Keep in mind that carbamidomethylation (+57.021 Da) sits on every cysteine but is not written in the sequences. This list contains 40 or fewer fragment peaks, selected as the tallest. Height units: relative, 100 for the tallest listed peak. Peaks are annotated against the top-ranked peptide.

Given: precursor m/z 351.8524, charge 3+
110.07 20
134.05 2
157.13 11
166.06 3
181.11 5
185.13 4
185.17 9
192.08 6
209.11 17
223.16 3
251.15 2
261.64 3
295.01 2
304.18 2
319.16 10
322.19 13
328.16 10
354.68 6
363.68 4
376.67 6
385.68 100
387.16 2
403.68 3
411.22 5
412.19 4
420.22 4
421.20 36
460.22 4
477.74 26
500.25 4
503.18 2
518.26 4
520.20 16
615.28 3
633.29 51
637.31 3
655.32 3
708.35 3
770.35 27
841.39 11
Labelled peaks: 134.05 (y1); 520.20 (y4); 633.29 (y5); 770.35 (y6); 385.68 (y6²⁺); 841.39 (y7); 421.20 (y7²⁺); 477.74 (y8²⁺); 503.18 (y4-NH3); 615.28 (y5-H2O); 376.67 (y6-H2O²⁺); 412.19 (y7-H2O²⁺); 185.17 (a2); 157.13 (internal-LA-CO); 181.11 (internal-AH-CO); 185.13 (internal-LA); 209.11 (internal-AH); 223.16 (internal-HI-CO); 251.15 (internal-HI); 322.19 (internal-LAH); 387.16 (internal-RDD); 500.25 (internal-IRDD); 110.07 (immonium H)
Likeliest peptide: VLAHIRDDD (0.99)
Mods: none
Calculated mass: 1052.5251 Da
Mass error: +9.8 ppm
Intensity explained: 83%
From protein: Disintegrin and metalloproteinase domain-containing protein 17 (ADAM17, P78536)
Residues: 127-135
Protein's organism: Homo sapiens
Observed mass: 1052.535 Da

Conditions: Sample from Homo sapiens. The spectra were recorded with HCD fragmentation.